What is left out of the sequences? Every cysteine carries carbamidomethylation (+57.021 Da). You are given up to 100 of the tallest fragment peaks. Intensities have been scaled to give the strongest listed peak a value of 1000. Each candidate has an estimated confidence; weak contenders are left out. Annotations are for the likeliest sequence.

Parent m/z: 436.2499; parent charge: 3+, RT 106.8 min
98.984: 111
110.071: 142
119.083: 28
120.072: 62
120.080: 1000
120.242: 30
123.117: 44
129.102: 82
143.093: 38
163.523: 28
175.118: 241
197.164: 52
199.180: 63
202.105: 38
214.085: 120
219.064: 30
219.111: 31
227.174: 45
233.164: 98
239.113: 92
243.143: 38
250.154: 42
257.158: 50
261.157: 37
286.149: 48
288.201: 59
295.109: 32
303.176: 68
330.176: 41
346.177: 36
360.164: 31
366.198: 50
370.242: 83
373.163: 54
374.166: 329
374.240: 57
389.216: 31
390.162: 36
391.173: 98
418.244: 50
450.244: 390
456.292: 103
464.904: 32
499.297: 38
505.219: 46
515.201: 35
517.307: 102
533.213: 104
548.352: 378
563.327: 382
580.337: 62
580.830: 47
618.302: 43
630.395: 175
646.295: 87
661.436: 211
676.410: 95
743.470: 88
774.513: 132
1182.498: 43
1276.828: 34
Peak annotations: 175.12 [y1 +R]; 288.20 [y2 +L]; 548.35 [y4 +LF]; 661.44 [y5 +I]; 774.51 [y6 +L]; 456.29 [y7^2 +H]; 580.34 [y9^2 +M[Oxidation]T]; 295.11 [b2 +FM[Oxidation]]; 533.21 [b4 +TH]; 646.30 [b5 +L]; 418.24 [y3-NH3]; 515.20 [b4-H2O]; 505.22 [a4]; 618.30 [a5]; 199.18 [LI-CO internal]; 227.17 [LI internal]; 233.16 [LF-CO internal]; 239.11 [TH internal]; 261.16 [LF internal]; 374.24 [ILF internal]; 110.07 [immonium H]; 120.08 [immonium F]
First choice: FM[Oxidation]THLILFLR
ID confidence: high
Modified residues: oxidation on M2; Chemical formula: C63H99N15O13S; Intensity explained: 50%; Protein: Nuclear pore complex protein Nup107 (Nup107, Q8BH74)

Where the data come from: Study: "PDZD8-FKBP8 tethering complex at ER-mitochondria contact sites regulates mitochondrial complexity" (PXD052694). Sample origin: Mus musculus. Sample conditions: strain: Neuro2a; material: cells; genotype: Pdzd8-V5-TurboID knock-in; treatment: biotin; dose: 50 µM; time: 30 min; medium: DMEM complete; extract: streptavidin-enriched biotinylated peptides. The digest was prepared with trypsin. Analysis was carried out on Q Exactive.